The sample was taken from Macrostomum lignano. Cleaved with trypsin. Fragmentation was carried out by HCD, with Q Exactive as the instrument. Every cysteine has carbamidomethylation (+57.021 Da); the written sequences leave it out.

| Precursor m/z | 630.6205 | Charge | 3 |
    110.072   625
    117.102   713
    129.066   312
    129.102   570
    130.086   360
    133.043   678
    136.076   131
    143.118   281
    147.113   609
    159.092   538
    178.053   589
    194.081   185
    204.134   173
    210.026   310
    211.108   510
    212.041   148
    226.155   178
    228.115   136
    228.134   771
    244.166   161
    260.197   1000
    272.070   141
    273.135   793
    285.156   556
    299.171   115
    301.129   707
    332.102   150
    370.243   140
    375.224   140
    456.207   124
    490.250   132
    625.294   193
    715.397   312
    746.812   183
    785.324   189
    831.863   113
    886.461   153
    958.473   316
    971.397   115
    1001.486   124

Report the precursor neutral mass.
1888.840 Da, found by subtracting 1.00728 from the m/z and multiplying the difference by 3.

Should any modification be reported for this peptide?
Yes. What should be reported: deamidation on N9.

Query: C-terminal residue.
Lysine, i.e. K.

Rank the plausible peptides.
* VQGICGNCN(deam)GNPKDDLK (strong)

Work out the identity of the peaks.
y2 260.197
b2 228.134
imm. C(cam) 133.043
y1 147.113
y1-H2O 129.102
b3 285.156
b2-NH3 211.108
y1-NH3 130.086
y6 715.397
y13++ 746.812
y8 886.461
internal-CGN 332.102
y3 375.224
y4 490.250
y9 1001.486
internal-PKDD 456.207
internal-QGI 299.171
y15++ 831.863

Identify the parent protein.
SUEL-type lectin domain-containing protein (A0A1I8JL43), residues 2554 to 2570 (other genes whose proteins hold it: 5).

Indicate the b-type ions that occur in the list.
b2 and b3.